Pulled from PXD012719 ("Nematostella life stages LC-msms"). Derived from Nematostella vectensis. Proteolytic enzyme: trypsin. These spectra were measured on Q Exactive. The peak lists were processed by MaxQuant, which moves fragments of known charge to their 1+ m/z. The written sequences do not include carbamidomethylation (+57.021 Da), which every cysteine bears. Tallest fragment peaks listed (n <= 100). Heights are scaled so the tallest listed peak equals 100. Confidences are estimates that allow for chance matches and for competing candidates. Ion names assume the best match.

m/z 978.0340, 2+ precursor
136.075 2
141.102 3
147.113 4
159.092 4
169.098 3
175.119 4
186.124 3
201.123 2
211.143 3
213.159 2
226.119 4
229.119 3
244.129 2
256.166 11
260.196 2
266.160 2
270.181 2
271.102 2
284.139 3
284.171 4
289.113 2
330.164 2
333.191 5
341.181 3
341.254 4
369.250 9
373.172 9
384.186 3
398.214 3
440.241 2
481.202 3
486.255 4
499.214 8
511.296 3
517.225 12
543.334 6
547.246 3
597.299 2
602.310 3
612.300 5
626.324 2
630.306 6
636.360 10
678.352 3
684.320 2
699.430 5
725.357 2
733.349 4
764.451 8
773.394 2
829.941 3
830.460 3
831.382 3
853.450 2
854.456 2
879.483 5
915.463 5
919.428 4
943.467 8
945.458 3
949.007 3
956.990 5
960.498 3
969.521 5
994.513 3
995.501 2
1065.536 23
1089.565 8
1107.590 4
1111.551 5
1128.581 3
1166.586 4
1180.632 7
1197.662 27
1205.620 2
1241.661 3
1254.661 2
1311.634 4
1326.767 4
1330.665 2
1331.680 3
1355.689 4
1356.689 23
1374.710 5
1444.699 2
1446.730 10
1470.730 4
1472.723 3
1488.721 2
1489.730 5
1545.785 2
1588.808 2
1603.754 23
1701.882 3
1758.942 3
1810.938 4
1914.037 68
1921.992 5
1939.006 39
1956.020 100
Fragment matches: 147.113 y(1) | 266.160 y(2)-H2O | 271.102 b(4)-H2O | 284.171 y(2) | 289.113 b(4) | 384.186 b(5)-H2O | 398.214 y(3) | 499.214 b(6)-H2O | 511.296 y(4) | 517.225 b(6) | 602.310 a(7) | 612.300 b(7)-H2O | 626.324 y(5) | 630.306 b(7) | 969.521 precursor-NH3^2 | 1180.632 y(10)-NH3 | 1197.662 y(10)
Candidates:
- SGGSLDIKPLFTIDINHK (fairly high)
Observed mass: 1954.053 Da; Residues the ladder does not order: S1-S4, L5-D6, P9-I13